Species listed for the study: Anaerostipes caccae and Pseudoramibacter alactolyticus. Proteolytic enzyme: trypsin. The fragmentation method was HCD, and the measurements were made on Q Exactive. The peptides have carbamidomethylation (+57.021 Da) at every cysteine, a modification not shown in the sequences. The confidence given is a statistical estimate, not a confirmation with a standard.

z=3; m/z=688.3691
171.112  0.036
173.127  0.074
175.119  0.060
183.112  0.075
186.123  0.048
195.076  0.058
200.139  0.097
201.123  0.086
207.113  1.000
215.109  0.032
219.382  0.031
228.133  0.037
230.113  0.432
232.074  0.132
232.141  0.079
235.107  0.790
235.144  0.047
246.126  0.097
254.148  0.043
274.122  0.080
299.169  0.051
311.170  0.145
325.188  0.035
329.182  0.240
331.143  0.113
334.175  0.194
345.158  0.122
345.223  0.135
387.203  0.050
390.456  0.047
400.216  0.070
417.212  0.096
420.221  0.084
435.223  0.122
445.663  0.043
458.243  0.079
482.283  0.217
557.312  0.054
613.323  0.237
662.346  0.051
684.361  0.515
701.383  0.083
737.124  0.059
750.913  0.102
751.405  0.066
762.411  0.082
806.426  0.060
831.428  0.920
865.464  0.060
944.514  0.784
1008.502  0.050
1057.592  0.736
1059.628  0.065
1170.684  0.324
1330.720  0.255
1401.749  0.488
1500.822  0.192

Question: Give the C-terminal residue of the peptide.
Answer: R = arginine.

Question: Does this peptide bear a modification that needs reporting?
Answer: No modifications to list.

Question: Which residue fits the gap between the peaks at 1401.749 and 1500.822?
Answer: Gap: 99.073 | Match: valine (V) | Residue mass: 99.068

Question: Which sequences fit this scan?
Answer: AYVTQVACILLFAMHLGR
Posterior probability: 0.99

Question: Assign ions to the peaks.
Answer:
y1	175.119
y2	232.141
y3	345.223
y4	482.283
y5	613.323
y6	684.361
y7	831.428
y8	944.514
y9	1057.592
y10	1170.684
y11	1330.720
y12	1401.749
y12 2+	701.383
y13	1500.822
y13 2+	750.913
y15 2+	865.464
b2	235.107
b3	334.175
b4	435.223
b6	662.346
y14-NH3 2+	806.426
b4-H2O	417.212
a2	207.113
int. VA	171.112
int. VT-CO	173.127
int. VT-H2O	183.112
int. QV-CO	200.139
int. VT	201.123
int. QV	228.133
int. TQ	230.113
int. AC	232.074
int. CI-CO	246.126
int. CI	274.122
int. QVA	299.169
int. VTQ-H2O	311.170
int. VTQ	329.182
int. VAC	331.143
int. ACI	345.158
int. CIL	387.203
int. TQVA	400.216
int. ACIL	458.243

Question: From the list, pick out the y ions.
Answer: y1, y2, y3, y4, y5, y6, y7, y8, y9, y10, y11, y12, y13 and y15.

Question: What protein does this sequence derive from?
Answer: Glutamine--fructose-6-phosphate aminotransferase [isomerizing] (glmS, E6MEZ2, Pseudoramibacter alactolyticus), residues 402 to 419.